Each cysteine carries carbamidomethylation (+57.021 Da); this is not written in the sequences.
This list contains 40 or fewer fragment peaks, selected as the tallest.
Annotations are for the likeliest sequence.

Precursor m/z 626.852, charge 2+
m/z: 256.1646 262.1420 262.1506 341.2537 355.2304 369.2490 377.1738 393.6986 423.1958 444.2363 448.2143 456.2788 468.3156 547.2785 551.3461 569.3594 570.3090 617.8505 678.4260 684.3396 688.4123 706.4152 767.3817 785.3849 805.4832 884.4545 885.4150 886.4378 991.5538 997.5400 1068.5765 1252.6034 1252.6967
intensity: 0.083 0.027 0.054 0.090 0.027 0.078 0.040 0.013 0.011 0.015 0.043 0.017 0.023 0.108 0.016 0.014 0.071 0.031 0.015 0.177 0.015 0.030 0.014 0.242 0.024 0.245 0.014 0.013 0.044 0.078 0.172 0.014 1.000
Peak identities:
262.1506 → y2 +SR
377.1738 → y3 +D
448.2143 → y4 +A
547.2785 → y5 +V
684.3396 → y6 +H
785.3849 → y7 +T
884.4545 → y8 +V
997.5400 → y9 +I
1068.5765 → y10 +A
570.3090 → y11^2 +A
256.1646 → b3 +LAA
369.2490 → b4 +I
468.3156 → b5 +V
569.3594 → b6 +T
706.4152 → b7 +H
805.4832 → b8 +V
991.5538 → b10 +AD
767.3817 → y7-H2O
551.3461 → b6-H2O
688.4123 → b7-H2O
341.2537 → a4
678.4260 → a7
617.8505 → parent-H2O^2
1252.6967 → parent
355.2304 → int(AAIV)
423.1958 → int(HVAD)
Candidate: LAAIVTHVADSR, 99%
Mods: none; Share of listed intensity explained: 96%; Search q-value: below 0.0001; Observed mass: 1251.689 Da

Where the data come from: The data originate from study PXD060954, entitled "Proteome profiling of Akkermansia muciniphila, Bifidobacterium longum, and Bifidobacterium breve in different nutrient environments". The sample originates from Akkermansia muciniphila ATCC BAA-835. The protease used was trypsin. Analysis was carried out on timsTOF Pro.